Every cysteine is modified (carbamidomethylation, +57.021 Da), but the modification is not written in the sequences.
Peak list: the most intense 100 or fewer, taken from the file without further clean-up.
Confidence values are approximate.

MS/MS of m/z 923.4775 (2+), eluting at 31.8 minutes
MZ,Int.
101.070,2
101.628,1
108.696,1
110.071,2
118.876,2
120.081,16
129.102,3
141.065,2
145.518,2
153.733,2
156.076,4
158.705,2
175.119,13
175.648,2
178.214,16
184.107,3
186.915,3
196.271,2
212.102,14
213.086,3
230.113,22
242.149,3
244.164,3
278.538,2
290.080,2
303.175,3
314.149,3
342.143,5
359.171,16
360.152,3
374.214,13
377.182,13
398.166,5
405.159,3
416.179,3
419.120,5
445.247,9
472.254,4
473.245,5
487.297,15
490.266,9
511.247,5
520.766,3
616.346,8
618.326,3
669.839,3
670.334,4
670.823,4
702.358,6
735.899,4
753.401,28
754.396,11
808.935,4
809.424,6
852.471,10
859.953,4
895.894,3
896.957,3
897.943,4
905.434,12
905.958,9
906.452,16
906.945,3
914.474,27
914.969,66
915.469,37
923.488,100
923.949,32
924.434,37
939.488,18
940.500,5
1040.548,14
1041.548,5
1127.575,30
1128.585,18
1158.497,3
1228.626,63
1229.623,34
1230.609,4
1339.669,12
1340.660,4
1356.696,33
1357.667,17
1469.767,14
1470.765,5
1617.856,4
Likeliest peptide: QTFLQTSTSVHELAQR
Confidence: 0.99
Modifications: none; Molecular formula: C79H128N24O27; Calculated monoisotopic mass: 1844.9381 Da; Precursor error: +1.3 ppm; Bonds covered: 14 of 15; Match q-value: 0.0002; Measured neutral mass: 1844.940 Da
Marked peaks: 175.119 is y1, 303.175 is y2, 374.214 is y3, 487.297 is y4, 616.346 is y5, 753.401 is y6, 852.471 is y7, 939.488 is y8, 1040.548 is y9, 1127.575 is y10, 1228.626 is y11, 1356.696 is y12, 1469.767 is y13, 230.113 is b2, 377.182 is b3, 490.266 is b4, 618.326 is b5, 1230.609 is b11, 1339.669 is y12-NH3, 669.839 is y12-H2O^2+, 670.334 is y12-NH3^2+, 212.102 is b2-H2O, 213.086 is b2-NH3, 359.171 is b3-H2O, 360.152 is b3-NH3, 472.254 is b4-H2O, 473.245 is b4-NH3, 101.070 is a1, 914.474 is parent-H2O^2+, 914.969 is parent-NH3^2+, 923.488 is parent^2+, 242.149 is LQ internal, 110.071 is imm(H), 120.081 is imm(F), 754.396 is y6 M+1, 915.469 is parent-NH3^2+ M+1, 940.500 is y8 M+1, 1041.548 is y9 M+1, 1128.585 is y10 M+1, 1229.623 is y11 M+1, 1340.660 is y12-NH3 M+1, 1470.765 is y13 M+1

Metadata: Recorded for this sample: run type: standard; material: synthetic tryptic peptide pool. Instrument = Orbitrap Fusion ETD; fragmentation = HCD. The sample consists of synthetic peptides.